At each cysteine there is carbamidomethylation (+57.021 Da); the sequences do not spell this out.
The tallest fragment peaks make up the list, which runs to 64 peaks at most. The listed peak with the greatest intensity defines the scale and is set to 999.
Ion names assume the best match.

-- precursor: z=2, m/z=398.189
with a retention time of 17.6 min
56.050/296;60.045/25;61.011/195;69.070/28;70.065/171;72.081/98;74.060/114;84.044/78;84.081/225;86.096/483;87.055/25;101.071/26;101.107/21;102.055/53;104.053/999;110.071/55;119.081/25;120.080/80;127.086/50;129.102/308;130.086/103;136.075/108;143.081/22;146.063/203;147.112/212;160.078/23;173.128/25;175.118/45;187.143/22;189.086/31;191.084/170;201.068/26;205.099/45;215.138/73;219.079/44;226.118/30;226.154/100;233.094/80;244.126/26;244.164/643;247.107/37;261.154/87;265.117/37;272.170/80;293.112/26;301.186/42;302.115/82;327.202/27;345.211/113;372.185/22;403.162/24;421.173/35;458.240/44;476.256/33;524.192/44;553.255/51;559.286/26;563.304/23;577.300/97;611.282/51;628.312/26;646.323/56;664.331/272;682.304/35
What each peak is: 60.05 is immonium S | 70.07 is immonium P | 74.06 is immonium T | 84.08 is immonium K-17 | 101.11 is immonium K | 104.05 is immonium M | 129.10 is y1-18 | 130.09 is y1-17 | 147.11 is y1 | 189.09 is internal-ST | 191.08 is a2 | 201.07 is b2-18 | 205.10 is internal-TM-28 | 219.08 is b2 | 226.15 is y2-18 | 233.09 is internal-TM | 244.16 is y2 | 302.12 is b3-18 | 327.20 is y3-18 | 345.21 is y3 | 421.17 is internal-STMT | 458.24 is y4-18 | 476.26 is y4 | 559.29 is y5-18 | 577.30 is y5 | 646.32 is y6-18 | 664.33 is y6
Interpretation: MSTMTPK
Certainty: almost certain, 99%
Other possibilities: none close
PTMs: none
Chemical formula: C32H58N8O11S2
Calculated mass: 794.3666 Da
Backbone bonds with an ion: 6 of 6
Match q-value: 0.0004
From protein: TMED2 (MEDL_67900, A0A8S3VIF2)
Location: 101-107
Observed mass: 794.363 Da

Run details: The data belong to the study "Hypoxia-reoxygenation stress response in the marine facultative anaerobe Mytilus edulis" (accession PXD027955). Organism: Mytilus edulis. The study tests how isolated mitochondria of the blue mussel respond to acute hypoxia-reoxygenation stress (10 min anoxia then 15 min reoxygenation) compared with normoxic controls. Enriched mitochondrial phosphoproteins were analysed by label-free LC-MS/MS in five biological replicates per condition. Conditions of this sample: material: digestive gland mitochondria; extract: phosphoprotein enrichment; treatment: hypoxia-reoxygenation (10 min anoxia, 15 min reoxygenation). Protease used: trypsin. Tandem mass spectra were obtained on Q Exactive.